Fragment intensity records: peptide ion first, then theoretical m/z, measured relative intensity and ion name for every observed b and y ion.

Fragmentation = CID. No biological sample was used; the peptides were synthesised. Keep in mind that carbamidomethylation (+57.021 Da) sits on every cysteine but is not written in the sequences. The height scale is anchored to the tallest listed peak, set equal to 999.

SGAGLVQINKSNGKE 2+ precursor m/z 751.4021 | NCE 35
216.098=19 <b3>
273.119=71 <b4>
276.155=58 <y2>
333.177=118 <y3>
386.203=424 <b5>
445.241=12 <y8²⁺>
447.220=165 <y4>
484.780=47 <b10²⁺>
485.272=475 <b6>
509.270=46 <y9²⁺>
528.296=19 <b11²⁺>
534.252=422 <y5>
558.804=194 <y10²⁺>
585.317=81 <b12²⁺>
613.330=325 <b7>
615.346=153 <y11²⁺>
643.857=543 <y12²⁺>
662.347=367 <y6>
677.875=812 <b14²⁺>
679.375=281 <y13²⁺>
707.886=141 <y14²⁺>
726.414=395 <b8>
776.390=783 <y7>
840.457=136 <b9>
889.474=701 <y8>
968.552=205 <b10>
1017.532=999 <y9>
1055.584=213 <b11>
1116.601=833 <y10>
1169.627=369 <b12>
1226.649=269 <b13>
1229.685=53 <y11>
1286.706=35 <y12>
1354.744=4 <b14>
1357.743=4 <y13>

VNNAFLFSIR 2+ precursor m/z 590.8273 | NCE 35
175.119=23 <y1>
214.119=144 <b2>
288.203=72 <y2>
318.197=4 <y5²⁺>
328.162=151 <b3>
375.235=440 <y3>
391.732=2 <y6²⁺>
399.199=330 <b4>
427.250=2 <y7²⁺>
484.272=58 <y8²⁺>
522.303=539 <y4>
541.293=67 <y9²⁺>
546.267=202 <b5>
635.388=529 <y5>
659.351=155 <b6>
782.456=999 <y6>
806.420=149 <b7>
853.493=248 <y7>
893.452=29 <b8>
967.536=431 <y8>
1006.536=36 <b9>
1081.579=28 <y9>

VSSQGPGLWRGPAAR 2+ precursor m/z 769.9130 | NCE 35
246.156=63 <y2>
274.140=37 <b3>
317.193=41 <y3>
402.198=74 <b4>
407.228=51 <y7²⁺>
414.246=281 <y4>
459.220=88 <b5>
471.267=999 <y5>
492.280=73 <y9²⁺>
540.807=217 <y10²⁺>
556.273=56 <b6>
563.294=81 <b11²⁺>
569.317=439 <y11²⁺>
613.294=76 <b7>
627.369=134 <y6>
633.347=284 <y12²⁺>
647.339=161 <b13²⁺>
676.863=531 <y13²⁺>
682.857=190 <b14²⁺>
720.379=373 <y14²⁺>
726.378=468 <b8>
813.448=90 <y7>
912.457=96 <b9>
926.532=86 <y8>
983.553=54 <y9>
1068.558=488 <b10>
1080.606=220 <y10>
1125.580=191 <b11>
1137.628=115 <y11>
1222.633=31 <b12>
1293.670=77 <b13>
1352.718=26 <y13>
1364.707=634 <b14>
1439.750=5 <y14>

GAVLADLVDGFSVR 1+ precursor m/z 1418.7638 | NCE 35
412.255=2 <b5>
508.288=7 <y4>
527.282=7 <b6>
565.309=999 <y5>
640.366=15 <b7>
680.336=24 <y6>
739.435=15 <b8>
779.405=11 <y7>
854.462=3 <b9>
892.489=772 <y8>
911.483=7 <b10>
1007.516=46 <y9>
1058.552=12 <b11>
1078.553=16 <y10>
1145.584=5 <b12>
1191.637=17 <y11>
1244.652=4 <b13>
1290.705=30 <y12>
1361.742=6 <y13>

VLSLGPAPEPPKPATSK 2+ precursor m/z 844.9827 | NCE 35
300.192=28 <b3>
335.193=31 <y3>
406.230=8 <y4>
413.245=54 <y8²⁺>
413.276=54 <b4>
470.297=45 <b5>
503.282=409 <y5>
526.293=190 <y10²⁺>
561.811=9 <y11²⁺>
567.350=7 <b6>
610.338=247 <y12²⁺>
631.377=31 <y6>
638.848=413 <y13²⁺>
695.390=131 <y14²⁺>
728.414=43 <b15²⁺>
728.430=43 <y7>
735.440=4 <b8>
738.906=496 <y15²⁺>
795.448=71 <y16²⁺>
825.483=999 <y8>
864.483=219 <b9>
954.525=23 <y9>
961.535=9 <b10>
1051.578=859 <y10>
1058.588=12 <b11>
1122.615=67 <y11>
1186.683=201 <b12>
1219.668=570 <y12>
1276.690=269 <y13>
1354.773=31 <b14>
1389.774=17 <y14>
1455.821=31 <b15>
1476.806=27 <y15>
1542.853=25 <b16>

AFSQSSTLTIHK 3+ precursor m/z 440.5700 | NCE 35
147.113=10 <y1>
199.132=3 <y3²⁺>
219.113=198 <b2>
284.172=17 <y2>
306.145=18 <b3>
306.197=18 <y5²⁺>
356.721=12 <y6²⁺>
397.256=7 <y3>
400.237=7 <y7²⁺>
434.203=65 <b4>
498.303=21 <y4>
507.783=50 <y9²⁺>
521.235=5 <b5>
551.299=999 <y10²⁺>
587.299=5 <b11²⁺>
611.388=8 <y5>
624.833=35 <y11²⁺>
709.315=7 <b7>
712.435=4 <y6>
799.467=2 <y7>
822.399=2 <b8>
886.499=4 <y8>
1036.531=1 <b10>

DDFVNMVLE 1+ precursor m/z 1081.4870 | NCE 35
360.213=4 <y3>
378.130=10 <b3>
477.198=11 <b4>
491.253=9 <y4>
591.241=78 <b5>
605.296=35 <y5>
704.365=73 <y6>
722.281=232 <b6>
821.350=999 <b7>
851.433=14 <y7>
934.434=985 <b8>
966.460=8 <y8>

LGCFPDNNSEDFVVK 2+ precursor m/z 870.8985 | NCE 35
246.181=6 <y2>
331.143=109 <b3>
345.250=21 <y3>
469.235=1 <y8²⁺>
478.212=74 <b4>
492.318=65 <y4>
575.265=7 <b5>
607.345=35 <y5>
632.296=97 <y11²⁺>
690.292=39 <b6>
705.830=143 <y12²⁺>
736.388=30 <y6>
785.846=107 <y13²⁺>
804.334=20 <b7>
814.357=44 <y14²⁺>
823.420=92 <y7>
918.377=10 <b8>
937.463=52 <y8>
1005.409=22 <b9>
1051.505=90 <y9>
1134.452=26 <b10>
1166.532=65 <y10>
1249.479=66 <b11>
1263.585=999 <y11>
1396.547=20 <b12>
1410.654=106 <y12>
1495.616=29 <b13>
1570.684=1 <y13>
1594.684=35 <b14>

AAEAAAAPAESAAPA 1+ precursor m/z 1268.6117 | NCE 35
414.198=2 <b5>
485.235=8 <b6>
545.257=1 <y6>
556.273=37 <b7>
653.325=8 <b8>
713.346=113 <y8>
724.362=13 <b9>
784.384=24 <y9>
853.405=47 <b10>
855.421=4 <y10>
926.458=3 <y11>
940.437=138 <b11>
997.495=4 <y12>
1011.474=307 <b12>
1082.511=999 <b13>
1126.537=2 <y13>
1179.564=16 <b14>

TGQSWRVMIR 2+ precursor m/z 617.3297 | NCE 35
175.119=121 <y1>
287.135=51 <b3>
288.203=135 <y2>
337.710=22 <y5²⁺>
374.167=78 <b4>
408.212=38 <b7²⁺>
419.243=342 <y3>
430.750=156 <y6²⁺>
474.266=187 <y7²⁺>
518.312=507 <y4>
530.274=133 <b9²⁺>
538.295=122 <y8²⁺>
560.246=108 <b5>
566.806=274 <y9²⁺>
674.413=80 <y5>
716.347=231 <b6>
815.416=190 <b7>
860.492=58 <y6>
946.456=400 <b8>
947.524=191 <y7>
1059.540=999 <b9>
1075.583=7 <y8>
1132.604=4 <y9>